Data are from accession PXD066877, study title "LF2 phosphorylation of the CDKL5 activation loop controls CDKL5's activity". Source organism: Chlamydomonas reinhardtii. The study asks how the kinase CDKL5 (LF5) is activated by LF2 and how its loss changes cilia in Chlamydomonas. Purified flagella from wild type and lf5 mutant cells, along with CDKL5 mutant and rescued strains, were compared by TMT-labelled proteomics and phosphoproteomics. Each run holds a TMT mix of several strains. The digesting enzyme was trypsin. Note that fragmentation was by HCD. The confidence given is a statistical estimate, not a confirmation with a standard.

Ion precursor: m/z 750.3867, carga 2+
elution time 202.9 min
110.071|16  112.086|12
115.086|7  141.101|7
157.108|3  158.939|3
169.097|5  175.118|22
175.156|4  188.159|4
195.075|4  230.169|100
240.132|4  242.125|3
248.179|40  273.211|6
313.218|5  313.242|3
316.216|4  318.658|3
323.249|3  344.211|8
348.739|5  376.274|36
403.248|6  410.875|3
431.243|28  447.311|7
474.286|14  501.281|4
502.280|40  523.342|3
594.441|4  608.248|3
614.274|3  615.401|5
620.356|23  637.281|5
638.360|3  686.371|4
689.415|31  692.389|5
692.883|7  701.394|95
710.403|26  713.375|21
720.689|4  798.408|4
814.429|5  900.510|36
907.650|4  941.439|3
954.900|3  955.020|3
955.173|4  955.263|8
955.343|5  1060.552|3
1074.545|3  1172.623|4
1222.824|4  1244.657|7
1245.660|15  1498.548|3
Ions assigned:
m/z 376.274: y1
m/z 523.342: y2
m/z 344.211: b1
m/z 431.243: b2
m/z 502.280: b3
m/z 713.375: b5
m/z 689.415: y4-H3PO4
m/z 900.510: y6-H3PO4
m/z 316.216: a1
m/z 403.248: a2
m/z 474.286: a3
m/z 701.394: prec-H3PO4^2
m/z 141.101: int AP-CO
m/z 169.097: int AP
m/z 230.169: tag ion
Call: [TMT6plex]-NSAPNPS[Phospho]FK[TMT6plex], 99%
PTMs: a TMT 6/10/11-plex tag on the N-terminus, phosphorylation on S7 and a TMT 6/10/11-plex tag on K9; Formula: C58[13C]8H105N14[15N]2O21P; Calculated mass: 1498.7587 Da; Explained intensity: 57%; Bond coverage: 6 of 8; Organism: Chlamydomonas reinhardtii; Observed mass: 1498.759 Da